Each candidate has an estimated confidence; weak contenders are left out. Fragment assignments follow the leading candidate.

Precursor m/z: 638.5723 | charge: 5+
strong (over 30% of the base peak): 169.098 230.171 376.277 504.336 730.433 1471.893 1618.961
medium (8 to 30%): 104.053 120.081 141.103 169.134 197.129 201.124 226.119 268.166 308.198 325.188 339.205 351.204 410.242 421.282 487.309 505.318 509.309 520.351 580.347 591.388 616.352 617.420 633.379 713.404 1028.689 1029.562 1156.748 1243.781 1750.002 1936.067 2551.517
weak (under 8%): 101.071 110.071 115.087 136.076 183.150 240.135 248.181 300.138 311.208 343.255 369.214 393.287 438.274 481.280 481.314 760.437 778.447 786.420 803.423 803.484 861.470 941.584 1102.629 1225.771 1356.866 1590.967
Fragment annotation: {"imm. Q": 101.071, "imm. M": 104.053, "a2": 141.103, "b2": 169.098, "int. PV-CO": 169.134, "int. PV": 197.129, "int. TV": 201.124, "int. QP": 226.119, "cleaved tag": 230.171, "b3": 240.135, "int. PAV": 268.166, "int. PAM": 300.138, "int. PPI": 308.198, "a4": 311.208, "int. PVQ": 325.188, "b4": 339.205, "int. VAPT": 369.214, "y1": 376.277, "b5": 410.242, "int. PPII": 421.282, "int. PAVAV": 438.274, "a6": 481.314, "y2-H2O": 487.309, "y2": 505.318, "b6": 509.309, "int. PPIIV": 520.351, "b7": 580.347, "int. PPIIVA": 591.388, "y3-NH3": 616.352, "y3": 633.379, "y4-NH3": 713.404, "y4": 730.433, "b9-H2O": 760.437, "b9": 778.447, "y5": 861.470, "y7": 1029.562, "b12": 1102.629}
Likeliest peptide: APAVAVAPTPVQPPIIVAPVATVPAMPQEK(tmt) - 0.90
PTMs: a TMT 6/10/11-plex tag on K30 | Calculated mass: 3187.8246 Da | Matched intensity: 61% | Bonds covered: 14 of 29 | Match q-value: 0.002 | Protein: Ribosome-binding protein 1 (RRBP1, Q9P2E9) | Protein positions: 102-131 | Neutral mass: 3187.825 Da | Residues whose order the peaks leave open: A1-P2, P8-T9, P10-Q12, P13-V23, P24-A25

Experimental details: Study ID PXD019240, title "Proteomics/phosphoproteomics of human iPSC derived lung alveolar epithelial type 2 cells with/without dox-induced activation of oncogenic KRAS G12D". Taxonomy: Homo sapiens. Sample conditions: strain: iPSC line with NKX2-1 GFP and SFTPC tdTomato reporters; material: iPSC-derived alveolar epithelial type 2 cells; genotype: doxycycline-inducible KRAS G12D in AAVS1; extract: whole proteome; tmt mix: doxycycline vs vehicle. For digestion, trypsin was used. The instrument in this experiment was Q Exactive HF-X. Multiply charged fragments may be listed at their singly charged m/z, since the data were charge-deconvoluted.